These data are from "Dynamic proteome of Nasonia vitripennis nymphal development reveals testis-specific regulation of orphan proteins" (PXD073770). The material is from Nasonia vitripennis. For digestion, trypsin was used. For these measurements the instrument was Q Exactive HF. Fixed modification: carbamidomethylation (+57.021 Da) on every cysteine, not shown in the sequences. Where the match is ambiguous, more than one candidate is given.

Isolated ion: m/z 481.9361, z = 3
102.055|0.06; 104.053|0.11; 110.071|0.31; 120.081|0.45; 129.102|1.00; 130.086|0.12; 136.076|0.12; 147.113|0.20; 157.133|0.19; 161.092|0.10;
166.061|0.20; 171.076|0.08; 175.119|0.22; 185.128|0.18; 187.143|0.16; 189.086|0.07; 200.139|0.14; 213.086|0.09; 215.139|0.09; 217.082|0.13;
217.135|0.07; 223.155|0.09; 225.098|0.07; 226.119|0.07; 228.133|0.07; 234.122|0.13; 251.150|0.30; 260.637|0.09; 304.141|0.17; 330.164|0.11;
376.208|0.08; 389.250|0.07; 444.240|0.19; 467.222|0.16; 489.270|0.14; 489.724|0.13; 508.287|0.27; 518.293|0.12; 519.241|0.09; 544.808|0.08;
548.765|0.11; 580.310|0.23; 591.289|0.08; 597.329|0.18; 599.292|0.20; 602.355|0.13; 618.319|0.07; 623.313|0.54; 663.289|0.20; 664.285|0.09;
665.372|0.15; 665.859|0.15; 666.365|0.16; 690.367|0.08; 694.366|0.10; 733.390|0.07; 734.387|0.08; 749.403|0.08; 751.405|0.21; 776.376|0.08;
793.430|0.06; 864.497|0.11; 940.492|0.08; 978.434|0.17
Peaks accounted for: 175.119 y1 +R; 508.287 y4 +SVF; 623.313 y5 +D; 751.405 y6 +K; 376.208 y6++; 864.497 y7 +L; 597.329 y10++ +SEI; 665.859 y11++ +H; 444.240 y11+++; 251.150 b2 +IH; 467.222 b4 +SE; 580.310 b5 +I; 734.387 y6-NH3; 544.808 y9-H2O++; 223.155 a2; 330.164 SEI internal; 102.055 E immonium; 110.071 H immonium; 120.081 F immonium; 666.365 y11++ isotope
Hits:
#1 IHSEILKDSVFR (prob. 0.99)
Modifications: none
Error: -1.2 ppm
Matched intensity: 40%
Source protein: Alpha-1,4 glucan phosphorylase (100117812, A0A7M7H8P1)
Measured neutral mass: 1442.786 Da
Order taken from the database: S3-E4, S9-F11
Probably mixed in: RM[+15.9949]PFDLFENKK (3+), giving 147.113 y1; 304.141 b2; 389.250 y3; 518.293 y4; 663.289 b5; 776.376 b6